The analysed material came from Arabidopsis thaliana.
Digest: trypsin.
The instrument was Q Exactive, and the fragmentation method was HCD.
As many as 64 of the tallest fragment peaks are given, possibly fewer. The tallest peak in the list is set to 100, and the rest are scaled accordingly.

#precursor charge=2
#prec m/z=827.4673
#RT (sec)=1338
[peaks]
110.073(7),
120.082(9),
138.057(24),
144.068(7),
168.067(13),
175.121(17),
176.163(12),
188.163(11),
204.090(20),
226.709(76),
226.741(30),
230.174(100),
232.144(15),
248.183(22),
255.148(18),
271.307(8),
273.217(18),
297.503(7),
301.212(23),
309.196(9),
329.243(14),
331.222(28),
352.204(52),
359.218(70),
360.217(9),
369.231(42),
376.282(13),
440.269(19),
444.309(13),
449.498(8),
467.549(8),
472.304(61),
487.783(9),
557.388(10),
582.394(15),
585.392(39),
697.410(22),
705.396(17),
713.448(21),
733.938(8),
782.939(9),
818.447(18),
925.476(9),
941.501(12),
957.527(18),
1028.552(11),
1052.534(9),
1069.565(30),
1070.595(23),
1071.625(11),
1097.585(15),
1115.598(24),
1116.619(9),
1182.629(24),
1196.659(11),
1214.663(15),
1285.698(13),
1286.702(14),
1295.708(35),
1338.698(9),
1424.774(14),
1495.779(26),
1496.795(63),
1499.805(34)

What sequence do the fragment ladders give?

The uncharged mass of the precursor at m/z 827.4673 (2+) is 1652.920 Da.

y ladder (C-terminus first), start = water + proton (19.018):
y1 175.121: +156.103 = R
y3 369.231: +194.110 = tentatively P + P
y4 440.269: +71.038 = A
y ion 697.410: +257.141 = a gap that may be R + T (this step gives no order)
y ion 1182.629: +485.219 = an unassigned stretch
y ion 1295.708: +113.079 = L/I
End of the y ladder to MH+: 358.22 = E with the terminal +229.16

b ladder from the N-terminus, baseline proton = 1.007:
b1 359.218: +358.211 = E with the terminal +229.16
b2 472.304: +113.086 = L/I
b3 585.392: +113.088 = L/I
b4 713.448: +128.056 = Q
b6 957.527: +244.079 = a gap that may be D + E, or M(+15.99) + P (this step gives no order)
b7 1028.552: +71.025 = A
b8 1115.598: +87.046 = S
b9 1214.663: +99.065 = V
b10 1285.698: +71.035 = A
Final b -> MH+ less water: 350.22 = an unassigned stretch

Putting the steps together: (tmt)-ELLQ(244.079 Da)ASVA(194.110 Da)R. This is not a full sequence. L stands for leucine or isoleucine, which have the same mass.

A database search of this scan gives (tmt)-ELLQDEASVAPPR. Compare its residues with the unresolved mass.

244.079 = DE (calculated 244.070)
194.110 = PP (calculated 194.106)
Total: 1652.894 Da calculated, 1652.920 Da from the precursor.

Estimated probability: 99%
Peak labels: y1 (175.121); intact tag (230.174); y2-NH3 (255.148); a1 (331.222); y3-NH3 (352.204); b1 (359.218); b1 13C (360.217); y3 (369.231); y4 (440.269); a2 (444.309); b2 (472.304); a3 (557.388); b3 (585.392); y7 (697.410); b4 (713.448); parent-H2O^2+ (818.447); b6 (957.527); b7 (1028.552); y10-NH3 (1052.534); b8-H2O (1097.585); b8 (1115.598); b8 13C (1116.619); y11 (1182.629); b9-H2O (1196.659); b9 (1214.663); b10 (1285.698); b10 13C (1286.702); y12 (1295.708)